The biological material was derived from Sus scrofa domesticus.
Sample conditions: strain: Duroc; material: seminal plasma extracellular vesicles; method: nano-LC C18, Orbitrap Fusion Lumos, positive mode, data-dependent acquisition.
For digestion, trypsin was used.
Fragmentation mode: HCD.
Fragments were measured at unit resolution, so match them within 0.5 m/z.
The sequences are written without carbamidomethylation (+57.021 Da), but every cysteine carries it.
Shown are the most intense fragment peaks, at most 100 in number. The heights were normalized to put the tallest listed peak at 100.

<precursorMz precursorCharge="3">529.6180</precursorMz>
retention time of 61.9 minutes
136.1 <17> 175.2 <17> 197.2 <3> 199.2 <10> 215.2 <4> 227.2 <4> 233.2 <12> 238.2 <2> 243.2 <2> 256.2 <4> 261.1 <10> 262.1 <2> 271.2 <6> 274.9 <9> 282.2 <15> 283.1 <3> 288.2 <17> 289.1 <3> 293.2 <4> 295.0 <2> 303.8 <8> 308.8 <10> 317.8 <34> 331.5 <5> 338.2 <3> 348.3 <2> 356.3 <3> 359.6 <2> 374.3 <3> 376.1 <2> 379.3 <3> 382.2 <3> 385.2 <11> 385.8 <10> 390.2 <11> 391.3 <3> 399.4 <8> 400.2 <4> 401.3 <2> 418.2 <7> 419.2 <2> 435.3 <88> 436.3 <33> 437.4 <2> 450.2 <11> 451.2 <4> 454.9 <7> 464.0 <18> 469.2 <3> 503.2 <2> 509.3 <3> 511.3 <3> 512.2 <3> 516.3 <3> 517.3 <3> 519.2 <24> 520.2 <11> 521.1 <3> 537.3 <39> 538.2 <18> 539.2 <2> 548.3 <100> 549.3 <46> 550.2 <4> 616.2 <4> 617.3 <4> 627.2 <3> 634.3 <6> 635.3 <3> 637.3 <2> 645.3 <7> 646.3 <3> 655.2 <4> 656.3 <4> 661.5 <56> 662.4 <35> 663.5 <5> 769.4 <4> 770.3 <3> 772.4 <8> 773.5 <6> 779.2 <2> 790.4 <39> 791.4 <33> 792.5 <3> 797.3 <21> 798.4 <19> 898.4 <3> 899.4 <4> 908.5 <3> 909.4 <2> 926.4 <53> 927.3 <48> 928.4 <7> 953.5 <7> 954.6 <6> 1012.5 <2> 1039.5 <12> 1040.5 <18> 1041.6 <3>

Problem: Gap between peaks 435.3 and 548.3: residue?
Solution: Between the peaks lies a gap of 113.0, matching leucine or isoleucine (L/I), for which the residue mass is 113.1.

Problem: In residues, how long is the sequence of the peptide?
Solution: Residue count: 14.

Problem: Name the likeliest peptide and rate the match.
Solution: {"SGHPASPYEIIFLR": "99%"}

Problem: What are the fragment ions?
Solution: 136.1 = imm. Y | 175.2 = y1 | 271.2 = y2-NH3 | 274.9 = y4 2+ | 282.2 = b3 | 288.2 = y2 | 308.8 = b7-H2O 2+ | 317.8 = b7 2+ | 390.2 = b8-H2O 2+ | 399.4 = b8 2+ | 418.2 = y3-NH3 | 419.2 = y3-NH3 M+1 | 435.3 = y3 | 436.3 = y3 M+1 | 450.2 = b5 | 451.2 = b5 M+1 | 464.0 = b9 2+ | 519.2 = b6-H2O | 537.3 = b6 | 538.2 = b6 M+1 | 548.3 = y4 | 549.3 = y4 M+1 | 634.3 = b7 | 635.3 = b7 M+1 | 661.5 = y5 | 790.4 = y6 | 797.3 = b8 | 926.4 = b9 | 953.5 = y7 | 1039.5 = b10

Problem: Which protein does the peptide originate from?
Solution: Major seminal plasma glycoprotein PSP-I (P35495), residues 116 to 129 (not unique: other genes encoding it, 2).